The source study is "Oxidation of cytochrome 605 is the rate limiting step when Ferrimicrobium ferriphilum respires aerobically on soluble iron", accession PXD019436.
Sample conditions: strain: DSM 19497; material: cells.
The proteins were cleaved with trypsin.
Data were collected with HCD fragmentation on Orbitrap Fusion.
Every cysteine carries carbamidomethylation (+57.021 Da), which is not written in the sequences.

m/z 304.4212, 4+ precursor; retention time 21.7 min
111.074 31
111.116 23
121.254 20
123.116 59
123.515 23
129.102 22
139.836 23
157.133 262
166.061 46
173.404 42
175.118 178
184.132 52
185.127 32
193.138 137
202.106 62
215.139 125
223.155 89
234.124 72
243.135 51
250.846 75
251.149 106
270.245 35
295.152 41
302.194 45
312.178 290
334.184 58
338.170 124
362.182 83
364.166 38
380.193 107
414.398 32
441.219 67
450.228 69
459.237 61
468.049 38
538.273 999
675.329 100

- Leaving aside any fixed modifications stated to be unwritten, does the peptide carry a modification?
  None.

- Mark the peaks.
  175.12 y1 +R; 312.18 y2 +H; 441.22 y3 +E; 538.27 y4 +P; 675.33 y5 +H; 338.17 y5(2+); 459.24 y7(2+) +EL; 185.13 b2 +AI; 295.15 y2-NH3; 450.23 y7-H2O(2+); 157.13 a2; 215.14 internal IE-CO; 223.16 internal LH-CO; 243.14 internal IE; 251.15 internal LH; 362.18 internal ELH-H2O; 380.19 internal ELH

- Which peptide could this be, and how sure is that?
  {"AIIELHPEHR": "99%"}

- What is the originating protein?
  Small ribosomal subunit protein uS9 (rpsI, A0A0D8FYR6), residues 86 to 95.

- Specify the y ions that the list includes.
  y1, y2, y3, y4, y5 and y7.